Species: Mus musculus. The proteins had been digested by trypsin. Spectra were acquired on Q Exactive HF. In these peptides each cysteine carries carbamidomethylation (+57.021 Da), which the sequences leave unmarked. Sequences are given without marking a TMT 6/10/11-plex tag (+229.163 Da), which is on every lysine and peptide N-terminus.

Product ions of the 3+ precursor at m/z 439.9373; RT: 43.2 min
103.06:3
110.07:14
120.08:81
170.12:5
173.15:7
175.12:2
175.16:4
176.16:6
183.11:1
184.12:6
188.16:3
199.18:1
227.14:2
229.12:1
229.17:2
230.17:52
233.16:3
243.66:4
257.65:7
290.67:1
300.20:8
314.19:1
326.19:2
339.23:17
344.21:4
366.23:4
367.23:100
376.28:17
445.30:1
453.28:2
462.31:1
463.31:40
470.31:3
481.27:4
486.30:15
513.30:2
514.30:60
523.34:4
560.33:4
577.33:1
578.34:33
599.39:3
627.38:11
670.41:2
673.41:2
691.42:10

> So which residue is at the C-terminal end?
Lysine (K)

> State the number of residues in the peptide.
The peptide has 7 residues.

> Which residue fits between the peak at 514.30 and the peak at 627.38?
With a residue mass of 113.08, leucine or isoleucine (L/I) matches the gap of 113.08.

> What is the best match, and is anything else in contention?
HFLLDSK
Confidence: 99%

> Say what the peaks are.
376.28: y1 | 463.31: y2 | 578.34: y3 | 691.42: y4 | 367.23: b1 | 184.12: b1^2+ | 514.30: b2 | 257.65: b2^2+ | 627.38: b3 | 314.19: b3^2+ | 445.30: y2-H2O | 560.33: y3-H2O | 673.41: y4-H2O | 339.23: a1 | 486.30: a2 | 599.39: a3 | 229.12: int(LD) | 110.07: Imm-H | 120.08: Imm-F | 230.17: whole tag

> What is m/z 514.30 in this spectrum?
The peak at m/z 514.30 comes from b2, that is, the first 2 residues (HF), charge 1+.

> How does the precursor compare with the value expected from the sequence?
Referenced to the computed m/z of 439.9359, the error is +3.2 ppm.

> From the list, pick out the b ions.
b1, b2 and b3.

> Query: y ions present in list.
y1, y2, y3 and y4.